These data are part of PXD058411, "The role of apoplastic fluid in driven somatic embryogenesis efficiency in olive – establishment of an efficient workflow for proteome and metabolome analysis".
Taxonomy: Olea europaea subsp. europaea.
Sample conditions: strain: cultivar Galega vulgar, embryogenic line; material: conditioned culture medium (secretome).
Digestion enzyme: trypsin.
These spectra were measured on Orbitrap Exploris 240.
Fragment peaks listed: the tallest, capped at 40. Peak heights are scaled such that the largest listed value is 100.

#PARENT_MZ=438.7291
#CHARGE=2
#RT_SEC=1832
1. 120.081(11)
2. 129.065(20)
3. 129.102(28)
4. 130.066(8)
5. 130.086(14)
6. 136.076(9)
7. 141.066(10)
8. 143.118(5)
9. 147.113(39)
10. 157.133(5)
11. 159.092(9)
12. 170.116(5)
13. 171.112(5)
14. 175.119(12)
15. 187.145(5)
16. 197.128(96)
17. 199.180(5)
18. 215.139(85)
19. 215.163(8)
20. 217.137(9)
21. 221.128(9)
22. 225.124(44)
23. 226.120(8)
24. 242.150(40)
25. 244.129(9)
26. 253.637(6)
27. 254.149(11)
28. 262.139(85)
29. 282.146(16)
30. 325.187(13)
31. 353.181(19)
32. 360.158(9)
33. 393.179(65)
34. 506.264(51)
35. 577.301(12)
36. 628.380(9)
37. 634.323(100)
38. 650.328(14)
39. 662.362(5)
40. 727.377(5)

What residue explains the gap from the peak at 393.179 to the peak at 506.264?
A difference of 113.085 is observed; it matches leucine or isoleucine (L/I), residue mass 113.084.

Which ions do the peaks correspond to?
{"internal GA": 129.065, "y1-H2O+": 129.102, "y1-NH3+": 130.086, "internal LG-CO": 143.118, "y1+": 147.113, "internal LG": 171.112, "a2+": 215.139, "b2-H2O+": 225.124, "internal LGA": 242.150, "y2-H2O+": 244.129, "y4++": 253.637, "y2+": 262.139, "b3-H2O+": 282.146, "b4-H2O+": 353.181, "internal LMD": 360.158, "y3+": 393.179, "y4+": 506.264, "y5+": 577.301, "y6+": 634.323}

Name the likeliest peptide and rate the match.
ELGALMDK (prob. 99%)

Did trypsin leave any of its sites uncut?
There are none.

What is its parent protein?
Gnk2-homologous domain-containing protein (OLEA9_A061082, A0A8S0PDB5), residues 152 to 159; it is shared, with other genes numbering 1.